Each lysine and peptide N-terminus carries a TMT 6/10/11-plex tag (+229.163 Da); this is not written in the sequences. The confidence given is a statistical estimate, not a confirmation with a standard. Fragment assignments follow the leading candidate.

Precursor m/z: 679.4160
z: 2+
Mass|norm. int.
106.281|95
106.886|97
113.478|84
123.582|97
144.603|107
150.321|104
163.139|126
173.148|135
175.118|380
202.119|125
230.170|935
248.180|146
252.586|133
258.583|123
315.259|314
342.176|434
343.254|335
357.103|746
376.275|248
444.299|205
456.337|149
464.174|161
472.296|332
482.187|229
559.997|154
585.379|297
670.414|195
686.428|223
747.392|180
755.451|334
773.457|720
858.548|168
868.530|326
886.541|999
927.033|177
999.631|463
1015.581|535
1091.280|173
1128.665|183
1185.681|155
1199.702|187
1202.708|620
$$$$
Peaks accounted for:
y1: 175.118
tag ion: 230.170
a1: 315.259
y3-NH3: 342.176
b1: 343.254
a2: 444.299
b2: 472.296
b3: 585.379
parent-H2O²⁺: 670.414
b4: 686.428
b5-H2O: 755.451
b5: 773.457
a6: 858.548
b6-H2O: 868.530
b6: 886.541
b7: 999.631
y9: 1015.581
Putative peptide: IEITSLLPSR
Estimated probability: 0.99
Formula: C58[13C]4H109N14[15N]O18
Calculated mass: 1356.8180 Da
Bonds covered: 8 of 9
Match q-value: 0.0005
Organism: Canis lupus
Neutral mass: 1356.817 Da

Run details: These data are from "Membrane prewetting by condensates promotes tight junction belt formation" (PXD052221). Organism(s): Canis lupus familiaris. Sample details: strain: MDCK-II. The proteins underwent trypsin digestion. Acquired on Orbitrap Fusion Lumos.